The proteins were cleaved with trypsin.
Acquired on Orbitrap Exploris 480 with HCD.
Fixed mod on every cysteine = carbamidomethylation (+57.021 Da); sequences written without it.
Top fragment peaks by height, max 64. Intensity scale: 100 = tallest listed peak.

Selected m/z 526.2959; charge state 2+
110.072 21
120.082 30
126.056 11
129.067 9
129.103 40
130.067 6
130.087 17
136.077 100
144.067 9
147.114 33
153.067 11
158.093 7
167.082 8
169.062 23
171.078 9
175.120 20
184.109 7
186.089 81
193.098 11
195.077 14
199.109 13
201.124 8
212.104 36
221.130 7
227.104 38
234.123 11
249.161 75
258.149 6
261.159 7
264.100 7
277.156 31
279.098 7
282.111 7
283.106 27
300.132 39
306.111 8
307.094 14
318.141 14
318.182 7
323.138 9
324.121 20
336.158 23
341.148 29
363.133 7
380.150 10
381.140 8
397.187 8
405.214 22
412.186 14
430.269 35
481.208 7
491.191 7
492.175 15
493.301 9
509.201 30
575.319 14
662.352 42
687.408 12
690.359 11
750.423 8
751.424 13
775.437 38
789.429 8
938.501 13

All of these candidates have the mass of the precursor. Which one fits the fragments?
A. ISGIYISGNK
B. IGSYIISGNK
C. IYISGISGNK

IYISGISGNK, listed as C.

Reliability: very strong, 99%
Assigned peaks: 129.103 y1-H2O, 130.087 y1-NH3, 136.077 immonium Y, 147.114 y1, 249.161 a2, 258.149 internal-ISG, 261.159 y2, 277.156 b2, 318.182 y3, 405.214 y4, 575.319 y6, 662.352 y7, 775.437 y8, 938.501 y9